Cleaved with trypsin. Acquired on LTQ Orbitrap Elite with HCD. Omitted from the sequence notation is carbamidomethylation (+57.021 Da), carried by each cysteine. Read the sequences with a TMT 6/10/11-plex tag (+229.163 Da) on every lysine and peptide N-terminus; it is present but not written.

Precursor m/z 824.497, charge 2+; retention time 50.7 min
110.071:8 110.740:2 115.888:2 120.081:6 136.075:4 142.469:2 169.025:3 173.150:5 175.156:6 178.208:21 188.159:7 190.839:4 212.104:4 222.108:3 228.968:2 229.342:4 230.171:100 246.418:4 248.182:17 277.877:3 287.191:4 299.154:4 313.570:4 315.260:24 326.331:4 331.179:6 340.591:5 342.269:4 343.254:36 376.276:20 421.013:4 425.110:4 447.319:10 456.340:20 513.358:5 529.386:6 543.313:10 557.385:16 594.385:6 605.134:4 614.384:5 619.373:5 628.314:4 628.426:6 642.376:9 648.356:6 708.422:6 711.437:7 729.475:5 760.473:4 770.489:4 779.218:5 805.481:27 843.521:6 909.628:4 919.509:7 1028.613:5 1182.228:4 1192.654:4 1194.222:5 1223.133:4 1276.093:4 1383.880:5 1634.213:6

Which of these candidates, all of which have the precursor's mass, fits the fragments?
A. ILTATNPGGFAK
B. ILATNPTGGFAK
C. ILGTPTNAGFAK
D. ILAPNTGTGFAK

Option A, ILTATNPGGFAK.

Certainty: confident
Fragment matches:
m/z 120.08: immonium F
m/z 212.10: int PGG
m/z 230.17: intact tag
m/z 315.26: a1
m/z 343.25: b1
m/z 376.28: y1
m/z 447.32: y2
m/z 456.34: b2
m/z 529.39: a3
m/z 557.39: b3
m/z 594.39: y3
m/z 628.43: b4
m/z 708.42: y5
m/z 729.48: b5
m/z 805.48: y6
m/z 843.52: b6
m/z 919.51: y7
m/z 1192.65: y10